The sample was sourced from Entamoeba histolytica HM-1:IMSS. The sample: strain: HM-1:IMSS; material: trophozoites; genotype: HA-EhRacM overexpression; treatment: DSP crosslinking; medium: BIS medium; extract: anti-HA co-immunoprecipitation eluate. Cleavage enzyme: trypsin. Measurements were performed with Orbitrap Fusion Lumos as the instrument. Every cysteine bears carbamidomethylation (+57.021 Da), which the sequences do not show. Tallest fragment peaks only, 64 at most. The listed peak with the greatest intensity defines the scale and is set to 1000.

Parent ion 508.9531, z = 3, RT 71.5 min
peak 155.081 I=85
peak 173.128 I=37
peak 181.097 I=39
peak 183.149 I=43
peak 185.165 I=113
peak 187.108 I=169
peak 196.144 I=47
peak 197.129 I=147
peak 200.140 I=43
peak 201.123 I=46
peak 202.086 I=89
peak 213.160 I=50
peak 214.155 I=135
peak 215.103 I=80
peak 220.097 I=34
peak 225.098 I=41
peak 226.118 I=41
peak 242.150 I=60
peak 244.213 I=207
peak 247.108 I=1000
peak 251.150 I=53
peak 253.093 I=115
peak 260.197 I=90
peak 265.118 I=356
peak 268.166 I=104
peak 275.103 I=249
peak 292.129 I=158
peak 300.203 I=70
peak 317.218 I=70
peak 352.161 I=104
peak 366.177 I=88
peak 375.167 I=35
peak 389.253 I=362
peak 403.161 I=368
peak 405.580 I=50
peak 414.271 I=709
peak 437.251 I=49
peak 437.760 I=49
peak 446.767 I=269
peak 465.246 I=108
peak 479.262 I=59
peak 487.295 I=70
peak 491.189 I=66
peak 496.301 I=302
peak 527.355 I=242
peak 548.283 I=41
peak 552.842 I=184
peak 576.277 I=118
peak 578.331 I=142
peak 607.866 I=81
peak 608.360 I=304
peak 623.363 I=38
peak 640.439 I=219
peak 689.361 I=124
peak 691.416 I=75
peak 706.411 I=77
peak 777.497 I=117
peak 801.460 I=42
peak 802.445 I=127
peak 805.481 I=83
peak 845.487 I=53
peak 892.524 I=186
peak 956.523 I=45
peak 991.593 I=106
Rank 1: EYQIVDHLLPGLK
Confidence in the match: 0.99
Elemental formula: C71H113N17O20
Monoisotopic mass: 1523.8348 Da
Matched intensity: 66%
Source protein: Small ribosomal subunit protein uS5 (EHI_020280, C4M7U0)
Location: 67-79
Taxon: Entamoeba histolytica
Precursor neutral mass: 1523.837 Da
Residues the ladder does not order: E1-Q3, L12-K13
Fragment annotation: 155.081 (internal-PG) | 185.165 (internal-IV-CO) | 187.108 (internal-VD-CO) | 213.160 (internal-IV) | 214.155 (internal-QI-CO) | 215.103 (internal-VD) | 225.098 (internal-DH-CO) | 242.150 (internal-QI) | 251.150 (internal-HL) | 253.093 (internal-DH) | 260.197 (y2) | 265.118 (a2) | 268.166 (internal-LPG) | 275.103 (b2-H2O) | 292.129 (internal-YQ) | 317.218 (y3) | 352.161 (internal-VDH) | 366.177 (internal-DHL) | 389.253 (y7++) | 403.161 (b3-H2O) | 414.271 (y4) | 437.760 (y8-H2O++) | 446.767 (y8++) | 465.246 (internal-IVDH) | 479.262 (internal-DHLL) | 487.295 (y9-H2O++) | 496.301 (y9++) | 527.355 (y5) | 552.842 (y10++) | 607.866 (y11-H2O++) | 608.360 (y11-NH3++) | 640.439 (y6) | 777.497 (y7) | 892.524 (y8) | 991.593 (y9)